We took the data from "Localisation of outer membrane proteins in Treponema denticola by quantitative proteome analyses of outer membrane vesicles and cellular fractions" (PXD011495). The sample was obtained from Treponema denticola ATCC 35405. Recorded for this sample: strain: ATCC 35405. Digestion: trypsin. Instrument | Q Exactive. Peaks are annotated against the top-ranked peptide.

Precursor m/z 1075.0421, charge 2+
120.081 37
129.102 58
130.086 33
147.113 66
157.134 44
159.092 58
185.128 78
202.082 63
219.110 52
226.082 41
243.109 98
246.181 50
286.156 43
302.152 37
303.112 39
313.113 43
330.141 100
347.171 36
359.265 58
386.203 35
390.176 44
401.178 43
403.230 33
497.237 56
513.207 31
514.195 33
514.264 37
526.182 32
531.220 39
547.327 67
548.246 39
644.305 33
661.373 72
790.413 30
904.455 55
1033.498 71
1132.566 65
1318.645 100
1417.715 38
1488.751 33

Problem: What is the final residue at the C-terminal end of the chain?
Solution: Lysine, written K.

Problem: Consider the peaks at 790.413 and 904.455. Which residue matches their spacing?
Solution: The residue mass of asparagine (N) is 114.043, which matches the gap of 114.042.

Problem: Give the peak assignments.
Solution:
147.11 y1
246.18 y2
359.27 y3
547.33 y5
661.37 y6
790.41 y7
904.46 y8
1033.50 y9
1132.57 y10
1318.65 y11
1417.72 y12
1488.75 y13
185.13 b2
386.20 b4
514.26 b5
129.10 y1-H2O
130.09 y1-NH3
497.24 b5-NH3
644.31 b6-NH3
157.13 a2
202.08 internal-SN
243.11 internal-NQ
286.16 internal-VW
302.15 internal-GML
303.11 internal-NGM
330.14 internal-SNQ
347.17 internal-QFA
390.18 internal-NQF
401.18 internal-ASNQ
120.08 immonium F
159.09 immonium W

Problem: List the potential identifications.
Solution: LASNQFAVWVENENGMLVK
Conf.: 99%

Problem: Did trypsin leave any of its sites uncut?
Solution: None present.